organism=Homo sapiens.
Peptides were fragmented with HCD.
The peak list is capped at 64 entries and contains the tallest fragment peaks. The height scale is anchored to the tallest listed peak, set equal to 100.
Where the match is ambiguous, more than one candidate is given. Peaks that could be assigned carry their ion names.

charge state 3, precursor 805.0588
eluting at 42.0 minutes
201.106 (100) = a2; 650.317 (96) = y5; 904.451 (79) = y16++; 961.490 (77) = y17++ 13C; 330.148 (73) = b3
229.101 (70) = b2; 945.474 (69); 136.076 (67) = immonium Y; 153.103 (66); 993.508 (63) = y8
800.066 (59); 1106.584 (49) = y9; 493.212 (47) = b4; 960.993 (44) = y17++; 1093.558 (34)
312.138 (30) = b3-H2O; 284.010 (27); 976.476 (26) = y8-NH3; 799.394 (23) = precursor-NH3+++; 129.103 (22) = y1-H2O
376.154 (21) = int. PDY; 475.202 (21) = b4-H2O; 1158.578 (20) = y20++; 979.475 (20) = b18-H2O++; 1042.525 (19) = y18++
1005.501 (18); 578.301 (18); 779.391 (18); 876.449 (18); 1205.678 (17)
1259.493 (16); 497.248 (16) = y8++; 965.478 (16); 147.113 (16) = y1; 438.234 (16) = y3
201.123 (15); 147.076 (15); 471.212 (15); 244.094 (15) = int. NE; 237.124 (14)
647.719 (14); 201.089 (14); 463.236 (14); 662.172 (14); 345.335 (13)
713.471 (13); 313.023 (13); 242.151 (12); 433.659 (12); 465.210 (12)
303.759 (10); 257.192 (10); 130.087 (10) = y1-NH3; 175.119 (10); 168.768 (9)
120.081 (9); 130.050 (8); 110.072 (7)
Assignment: PMTYLGSSQNEVLNTKPDYQK
Confidence: strong, 90%
PTMs: none; Molecular formula: C105H165N27O36S; Theoretical neutral mass: 2412.1631 Da; Mass error: -3.5 ppm; Taxon: Homo sapiens; Observed mass: 2412.155 Da; Order not shown by the fragments: G6-V12, N14-K16, P17-D18, Y19-Q20